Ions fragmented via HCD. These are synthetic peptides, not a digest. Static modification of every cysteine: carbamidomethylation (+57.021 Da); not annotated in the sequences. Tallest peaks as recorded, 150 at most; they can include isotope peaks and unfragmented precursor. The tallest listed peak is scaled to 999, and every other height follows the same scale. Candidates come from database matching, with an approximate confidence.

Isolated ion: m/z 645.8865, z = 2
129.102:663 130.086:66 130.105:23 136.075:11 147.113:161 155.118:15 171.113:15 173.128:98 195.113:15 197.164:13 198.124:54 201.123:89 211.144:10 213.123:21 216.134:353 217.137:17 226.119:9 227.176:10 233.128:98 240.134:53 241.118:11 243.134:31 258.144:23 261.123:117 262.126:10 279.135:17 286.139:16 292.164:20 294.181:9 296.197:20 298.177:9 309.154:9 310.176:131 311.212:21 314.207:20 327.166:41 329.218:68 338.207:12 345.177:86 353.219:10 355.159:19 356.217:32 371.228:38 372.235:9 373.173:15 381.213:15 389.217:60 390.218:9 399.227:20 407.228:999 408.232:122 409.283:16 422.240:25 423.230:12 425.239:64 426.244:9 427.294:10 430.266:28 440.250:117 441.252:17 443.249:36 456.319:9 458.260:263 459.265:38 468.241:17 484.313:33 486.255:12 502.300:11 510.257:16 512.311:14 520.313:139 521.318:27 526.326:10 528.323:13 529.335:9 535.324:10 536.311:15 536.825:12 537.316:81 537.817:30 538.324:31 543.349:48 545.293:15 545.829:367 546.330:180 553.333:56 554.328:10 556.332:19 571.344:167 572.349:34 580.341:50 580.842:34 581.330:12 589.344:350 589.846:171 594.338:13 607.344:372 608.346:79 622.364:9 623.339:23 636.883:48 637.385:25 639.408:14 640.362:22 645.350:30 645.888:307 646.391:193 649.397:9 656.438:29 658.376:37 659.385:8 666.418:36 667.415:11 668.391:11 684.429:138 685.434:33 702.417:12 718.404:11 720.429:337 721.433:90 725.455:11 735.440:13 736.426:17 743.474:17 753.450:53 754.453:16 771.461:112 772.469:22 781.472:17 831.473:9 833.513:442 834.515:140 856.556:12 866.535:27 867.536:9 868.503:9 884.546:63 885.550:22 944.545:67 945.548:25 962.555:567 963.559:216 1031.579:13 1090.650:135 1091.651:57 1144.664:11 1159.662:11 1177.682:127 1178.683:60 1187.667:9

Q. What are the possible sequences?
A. ISKELISLPYK
Reliability: very strong, 99%

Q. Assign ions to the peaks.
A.
129.102	y1-H2O
130.086	y1-NH3
130.105	y1-H2O M+1
136.075	imm Y
147.113	y1
173.128	a2
198.124	int(SK-H2O)
201.123	b2
211.144	int(LP)
216.134	int(SK)
217.137	int(SK) M+1
227.176	int(LI)
233.128	int(PY-CO)
240.134	int(KE-H2O)
243.134	int(EL)
258.144	int(KE)
261.123	int(PY)
262.126	int(PY) M+1
292.164	y2-H2O
296.197	int(LIS-H2O)
298.177	int(SLP)
310.176	y2
314.207	int(LIS)
327.166	int(SKE-H2O)
329.218	b3
338.207	int(ELI-H2O)
345.177	int(SKE)
353.219	int(KEL-H2O)
356.217	int(ELI)
371.228	int(KEL)
389.217	y3-H2O
390.218	y3-H2O M+1
407.228	y3
408.232	y3 M+1
427.294	int(LISL)
430.266	a4
440.250	b4-H2O
441.252	b4-H2O M+1
443.249	int(ELIS)
458.260	b4
459.265	b4 M+1
484.313	int(KELI)
502.300	y4-H2O
520.313	y4
521.318	y4 M+1
536.825	y9-H2O++
537.316	y9-NH3++
537.817	y9-NH3++ M+1
543.349	a5
545.829	y9++
546.330	y9++ M+1
553.333	b5-H2O
571.344	b5
572.349	b5 M+1
580.341	y10-H2O++
580.842	y10-H2O++ M+1
589.344	y10++
589.846	y10++ M+1
607.344	y5
608.346	y5 M+1
636.883	p-H2O++
637.385	p-H2O++ M+1
645.888	p++
646.391	p++ M+1
656.438	a6
666.418	b6-H2O
684.429	b6
685.434	b6 M+1
702.417	y6-H2O
720.429	y6
721.433	y6 M+1
753.450	b7-H2O
754.453	b7-H2O M+1
771.461	b7
772.469	b7 M+1
833.513	y7
834.515	y7 M+1
856.556	a8
866.535	b8-H2O
867.536	b8-H2O M+1
884.546	b8
885.550	b8 M+1
944.545	y8-H2O
945.548	y8-H2O M+1
962.555	y8
963.559	y8 M+1
1090.650	y9
1091.651	y9 M+1
1144.664	b10
1159.662	y10-H2O
1177.682	y10
1178.683	y10 M+1

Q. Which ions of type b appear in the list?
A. b2, b3, b4, b5, b6, b7, b8 and b10.

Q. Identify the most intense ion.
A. m/z 407.228 is assigned as y3, that is, the last 3 residues (PYK), charge 1+.

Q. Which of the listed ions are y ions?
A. y1, y2, y3, y4, y5, y6, y7, y8, y9 and y10.